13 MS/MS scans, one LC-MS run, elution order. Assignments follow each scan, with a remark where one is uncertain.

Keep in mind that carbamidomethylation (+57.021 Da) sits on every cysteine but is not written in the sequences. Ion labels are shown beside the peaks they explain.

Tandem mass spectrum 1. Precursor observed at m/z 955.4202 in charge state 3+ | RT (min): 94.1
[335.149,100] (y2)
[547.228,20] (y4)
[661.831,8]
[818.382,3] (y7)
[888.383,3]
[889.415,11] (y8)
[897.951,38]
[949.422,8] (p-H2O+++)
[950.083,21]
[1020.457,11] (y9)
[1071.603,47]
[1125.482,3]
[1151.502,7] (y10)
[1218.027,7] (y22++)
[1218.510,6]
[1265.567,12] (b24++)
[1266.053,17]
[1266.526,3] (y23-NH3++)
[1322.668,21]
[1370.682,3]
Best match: TTLNGEGLQHEDGHSHMMAGTIPN(deam)CR
Est. probability: 0.90
Explained intensity: 52%
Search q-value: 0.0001

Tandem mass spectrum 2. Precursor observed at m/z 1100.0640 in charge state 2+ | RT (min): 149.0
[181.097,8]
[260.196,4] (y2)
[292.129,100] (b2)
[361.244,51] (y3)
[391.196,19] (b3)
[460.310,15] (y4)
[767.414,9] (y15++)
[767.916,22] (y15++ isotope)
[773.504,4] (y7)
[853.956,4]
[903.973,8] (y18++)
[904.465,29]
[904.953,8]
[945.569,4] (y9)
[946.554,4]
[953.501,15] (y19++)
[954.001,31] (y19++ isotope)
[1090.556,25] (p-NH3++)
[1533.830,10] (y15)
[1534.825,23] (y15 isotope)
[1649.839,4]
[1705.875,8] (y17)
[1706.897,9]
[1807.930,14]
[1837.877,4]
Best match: YQVTGN(deam)GGSMQKGDSLLVTLK at M+2
Est. probability: 0.90
Explained intensity: 81%

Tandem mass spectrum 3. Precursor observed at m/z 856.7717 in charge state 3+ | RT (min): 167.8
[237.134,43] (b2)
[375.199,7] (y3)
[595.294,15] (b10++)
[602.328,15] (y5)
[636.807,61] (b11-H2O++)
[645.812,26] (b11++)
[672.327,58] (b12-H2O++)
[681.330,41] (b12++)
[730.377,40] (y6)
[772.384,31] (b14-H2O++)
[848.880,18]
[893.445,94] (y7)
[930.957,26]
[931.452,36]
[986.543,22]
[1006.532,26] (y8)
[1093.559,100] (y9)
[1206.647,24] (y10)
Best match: VHWLTHETNATAISLYQQVAER at M+1
Est. probability: 0.90
Explained intensity: 85%
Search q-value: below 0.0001

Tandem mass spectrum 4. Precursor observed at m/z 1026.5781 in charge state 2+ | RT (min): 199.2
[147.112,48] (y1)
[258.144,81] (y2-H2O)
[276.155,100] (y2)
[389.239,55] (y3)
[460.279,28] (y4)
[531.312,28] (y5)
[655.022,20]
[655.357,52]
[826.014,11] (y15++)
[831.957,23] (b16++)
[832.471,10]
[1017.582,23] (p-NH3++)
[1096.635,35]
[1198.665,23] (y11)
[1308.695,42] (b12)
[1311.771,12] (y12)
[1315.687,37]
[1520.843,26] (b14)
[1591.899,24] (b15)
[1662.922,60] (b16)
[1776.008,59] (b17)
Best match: GNNDLLLLSRPDVIAAIEK at M+1
Est. probability: 0.99
Explained intensity: 81%
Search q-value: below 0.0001

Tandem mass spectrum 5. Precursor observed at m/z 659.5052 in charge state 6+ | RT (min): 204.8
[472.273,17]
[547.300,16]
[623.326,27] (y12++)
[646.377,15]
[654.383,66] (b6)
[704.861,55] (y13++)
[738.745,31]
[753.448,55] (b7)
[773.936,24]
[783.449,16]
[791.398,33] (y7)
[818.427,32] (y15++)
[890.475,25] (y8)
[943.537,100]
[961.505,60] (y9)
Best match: TDKPIVVVGSMRPGTAMSADGMLNLYNAVAVASDKQSR at M+2
Est. probability: 0.60

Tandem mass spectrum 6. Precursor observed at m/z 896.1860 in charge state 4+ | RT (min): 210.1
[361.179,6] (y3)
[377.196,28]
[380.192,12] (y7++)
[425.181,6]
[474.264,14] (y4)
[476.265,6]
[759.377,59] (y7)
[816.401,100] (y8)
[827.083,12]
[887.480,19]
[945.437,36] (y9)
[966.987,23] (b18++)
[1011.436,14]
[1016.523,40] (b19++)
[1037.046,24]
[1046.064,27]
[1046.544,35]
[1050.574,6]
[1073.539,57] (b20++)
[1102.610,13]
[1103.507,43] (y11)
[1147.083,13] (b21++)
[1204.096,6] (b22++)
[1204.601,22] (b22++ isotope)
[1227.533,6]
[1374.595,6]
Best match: VRLGAYIGEGTTIMHEGFVNFNAGTEGPGMIEGR at M+1
Est. probability: 0.75
Runners-up: VRLGAYIGEGTTIMHEGFVNFN(deam)AGTEGPGMIEGR, probability 0.05

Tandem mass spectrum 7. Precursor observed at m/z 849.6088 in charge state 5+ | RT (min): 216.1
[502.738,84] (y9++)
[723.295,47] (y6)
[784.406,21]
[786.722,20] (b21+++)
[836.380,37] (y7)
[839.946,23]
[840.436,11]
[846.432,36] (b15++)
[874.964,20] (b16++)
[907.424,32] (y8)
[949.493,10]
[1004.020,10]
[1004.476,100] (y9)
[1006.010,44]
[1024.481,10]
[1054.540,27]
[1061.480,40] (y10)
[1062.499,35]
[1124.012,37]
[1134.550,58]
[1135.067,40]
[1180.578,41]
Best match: VHKDTEPALAMLKQEGFNYQGYVDIFDAGPAIECDTAK at M+2
Est. probability: 0.45
Runners-up: VHKDTEPALAMLKQEGFN(deam)YQGYVDIFDAGPAIECDTAK at M+1, probability 0.10

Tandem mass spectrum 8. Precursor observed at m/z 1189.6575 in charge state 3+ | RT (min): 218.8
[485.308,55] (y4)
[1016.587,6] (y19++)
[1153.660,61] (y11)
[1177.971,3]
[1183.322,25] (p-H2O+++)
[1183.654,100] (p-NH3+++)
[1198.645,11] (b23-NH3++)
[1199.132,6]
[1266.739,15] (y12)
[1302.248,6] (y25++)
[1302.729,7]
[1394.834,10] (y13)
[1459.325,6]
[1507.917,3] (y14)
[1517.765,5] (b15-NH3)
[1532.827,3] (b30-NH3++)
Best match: QVGDHLAELGQLATTPEANIIKLPNISASVPQLK at M+1
Est. probability: 0.55

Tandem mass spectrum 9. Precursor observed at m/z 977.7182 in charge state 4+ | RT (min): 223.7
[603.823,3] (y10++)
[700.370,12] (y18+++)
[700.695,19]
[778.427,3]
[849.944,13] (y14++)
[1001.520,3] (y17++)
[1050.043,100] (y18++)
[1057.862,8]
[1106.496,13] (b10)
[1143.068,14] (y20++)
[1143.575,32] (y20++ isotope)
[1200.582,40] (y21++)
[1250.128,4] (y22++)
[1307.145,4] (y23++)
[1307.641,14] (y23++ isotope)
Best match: ALFDTACQQAWNVDGEPGFVYTLDWADRPVVHAR at M+3
Est. probability: 0.85
Explained intensity: 89%
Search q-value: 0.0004

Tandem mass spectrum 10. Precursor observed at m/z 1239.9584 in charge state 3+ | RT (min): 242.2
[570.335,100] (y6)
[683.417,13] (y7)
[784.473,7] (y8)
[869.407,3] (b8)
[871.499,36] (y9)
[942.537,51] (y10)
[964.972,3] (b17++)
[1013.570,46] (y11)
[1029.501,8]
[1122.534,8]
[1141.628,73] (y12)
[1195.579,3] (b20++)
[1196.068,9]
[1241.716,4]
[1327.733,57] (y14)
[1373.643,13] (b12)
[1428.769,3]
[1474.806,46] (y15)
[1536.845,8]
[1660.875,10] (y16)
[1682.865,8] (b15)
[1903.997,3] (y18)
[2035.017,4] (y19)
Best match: ALEAFAEHFKDNPLVMDQWFSVQAASTLPGGLAR at M+1
Est. probability: 0.90
Explained intensity: 92%
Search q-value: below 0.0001

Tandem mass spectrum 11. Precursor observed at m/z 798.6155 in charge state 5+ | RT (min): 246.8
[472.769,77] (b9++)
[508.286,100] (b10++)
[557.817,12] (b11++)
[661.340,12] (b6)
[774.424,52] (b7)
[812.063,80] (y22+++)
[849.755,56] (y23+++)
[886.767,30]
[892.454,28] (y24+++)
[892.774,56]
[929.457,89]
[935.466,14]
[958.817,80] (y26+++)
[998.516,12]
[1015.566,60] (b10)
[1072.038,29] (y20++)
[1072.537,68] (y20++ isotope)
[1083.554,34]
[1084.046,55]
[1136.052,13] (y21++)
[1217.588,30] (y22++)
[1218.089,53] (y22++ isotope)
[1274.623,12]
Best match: QAHQPVILGAVAQQLYQAMSLRGEGGKDFSAIVEGYR at M+1
Est. probability: 0.85
Explained intensity: 71%
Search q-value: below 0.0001

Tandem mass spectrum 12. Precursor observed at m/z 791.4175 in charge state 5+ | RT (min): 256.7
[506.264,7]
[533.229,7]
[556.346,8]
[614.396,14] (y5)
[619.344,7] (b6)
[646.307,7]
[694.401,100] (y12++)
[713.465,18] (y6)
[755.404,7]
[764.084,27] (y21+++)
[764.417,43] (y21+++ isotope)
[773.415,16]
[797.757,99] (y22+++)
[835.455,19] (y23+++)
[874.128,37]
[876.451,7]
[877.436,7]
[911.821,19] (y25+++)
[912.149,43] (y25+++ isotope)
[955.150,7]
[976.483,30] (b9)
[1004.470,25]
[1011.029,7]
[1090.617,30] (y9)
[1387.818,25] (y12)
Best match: LAIGYTLDELQNDITGGRTPASFEPSIDYVVTKLPR at M+3
Est. probability: 0.85
Runners-up: LAIGYTLDELQN(deam)DITGGRTPASFEPSIDYVVTKLPR at M+2, probability 0.05
Explained intensity: 77%
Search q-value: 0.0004

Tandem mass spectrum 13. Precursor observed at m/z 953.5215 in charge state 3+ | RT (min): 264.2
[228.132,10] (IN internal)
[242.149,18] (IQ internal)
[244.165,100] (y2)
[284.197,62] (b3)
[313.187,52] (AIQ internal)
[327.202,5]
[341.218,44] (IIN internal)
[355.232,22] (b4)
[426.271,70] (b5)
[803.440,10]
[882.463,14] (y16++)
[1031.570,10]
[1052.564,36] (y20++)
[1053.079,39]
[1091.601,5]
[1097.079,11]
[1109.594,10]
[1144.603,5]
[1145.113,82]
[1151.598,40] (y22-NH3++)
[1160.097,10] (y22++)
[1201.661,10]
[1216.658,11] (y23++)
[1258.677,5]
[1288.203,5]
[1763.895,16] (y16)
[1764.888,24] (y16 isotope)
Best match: AVIAAIQSGALVGAETEHLDIINLDVPK at M+1
Est. probability: 0.55
Runners-up: AVIAAIQ(deam)SGALVGAETEHLDIINLDVPK, probability 0.30

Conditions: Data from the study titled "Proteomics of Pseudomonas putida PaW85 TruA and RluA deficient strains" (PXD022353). Taxonomy: Pseudomonas putida KT2440. Conditions of this sample: strain: PaW85 (KT2440 isogenic); material: whole cells; genotype: wild type; medium: M9 glucose + casamino acids; time: mid-log phase. Proteins were digested with trypsin. Tandem mass spectra were obtained on LTQ Orbitrap XL.